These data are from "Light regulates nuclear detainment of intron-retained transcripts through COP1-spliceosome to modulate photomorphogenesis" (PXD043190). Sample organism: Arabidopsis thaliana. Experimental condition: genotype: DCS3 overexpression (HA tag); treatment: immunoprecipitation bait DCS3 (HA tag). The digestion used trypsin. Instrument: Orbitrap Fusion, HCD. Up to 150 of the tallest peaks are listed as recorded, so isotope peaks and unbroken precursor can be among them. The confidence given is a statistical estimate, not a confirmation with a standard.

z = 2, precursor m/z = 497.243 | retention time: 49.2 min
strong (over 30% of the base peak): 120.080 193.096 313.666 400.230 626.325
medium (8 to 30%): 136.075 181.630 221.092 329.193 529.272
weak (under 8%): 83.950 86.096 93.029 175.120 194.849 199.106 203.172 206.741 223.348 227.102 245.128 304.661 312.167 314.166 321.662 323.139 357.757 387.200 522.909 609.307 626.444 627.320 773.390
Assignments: 120.08: imm. F | 136.08: imm. Y | 175.12: y1 | 193.10: a2 | 199.11: int. PE-CO | 221.09: b2 | 227.10: int. PE | 245.13: int. FP | 304.66: y6-H2O 2+ | 312.17: y3-NH3 | 313.67: y6 2+ | 314.17: y6 2+ iso1 | 329.19: y3 | 387.20: y7 2+ | 400.23: y4 | 529.27: y5 | 626.33: y6 | 773.39: y7
Top hit: GYFPEAPGR (confident)
PTMs: none
Calculated mass: 992.4716 Da
Explained intensity: 89%
Backbone bonds with an ion: 6 of 8
Measured neutral mass: 992.471 Da